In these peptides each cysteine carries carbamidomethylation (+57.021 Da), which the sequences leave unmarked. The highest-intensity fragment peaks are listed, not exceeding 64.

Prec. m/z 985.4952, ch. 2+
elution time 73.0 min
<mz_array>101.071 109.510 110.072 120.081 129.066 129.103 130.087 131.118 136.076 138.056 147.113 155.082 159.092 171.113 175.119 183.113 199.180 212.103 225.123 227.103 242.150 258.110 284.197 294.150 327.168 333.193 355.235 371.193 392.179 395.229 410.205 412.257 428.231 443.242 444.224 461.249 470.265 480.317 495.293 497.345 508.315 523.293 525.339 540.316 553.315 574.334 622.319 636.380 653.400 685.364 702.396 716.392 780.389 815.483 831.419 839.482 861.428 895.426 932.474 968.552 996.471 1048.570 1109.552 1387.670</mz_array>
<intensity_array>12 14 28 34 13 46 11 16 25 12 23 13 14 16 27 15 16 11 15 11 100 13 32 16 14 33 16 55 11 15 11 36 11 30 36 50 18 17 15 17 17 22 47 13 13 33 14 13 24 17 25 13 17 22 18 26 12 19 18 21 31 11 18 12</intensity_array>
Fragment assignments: 101.071 [Q immonium], 129.103 [y1-H2O+], 130.087 [y1-NH3+], 136.076 [Y immonium], 147.113 [y1+], 225.123 [b2-NH3+], 242.150 [b2+], 294.150 [y2+], 371.193 [b3+], 392.179 [LDY internal], 470.265 [b4+], 622.319 [y5+], 716.392 [y7-CH4SO+], 780.389 [y7+], 831.419 [y8-CH4SO+], 861.428 [b7+], 895.426 [y8+], 932.474 [y9-CH4SO+], 996.471 [y9+], 1109.552 [y10+]
Sequence: LQEVLDYLTN[+0.9840]SASLQM[+15.9949]K
Posterior probability: 99%
Calculated monoisotopic mass: 1968.9714 Da
Precursor mass error: +2.3 ppm
Share of listed intensity explained: 35%
Source protein: NEDD8-activating enzyme E1 catalytic subunit (UBA3, Q8TBC4)
Protein positions: 382-398
Precursor neutral mass: 1968.976 Da

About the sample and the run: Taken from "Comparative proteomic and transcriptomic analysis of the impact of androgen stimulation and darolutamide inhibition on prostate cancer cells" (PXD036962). Origin (species): Homo sapiens. Experimental condition: strain: VCaP; material: prostate cancer cell line. Digestion of the proteins employed trypsin. Instrument used: Q Exactive Plus. Fragmentation used: HCD.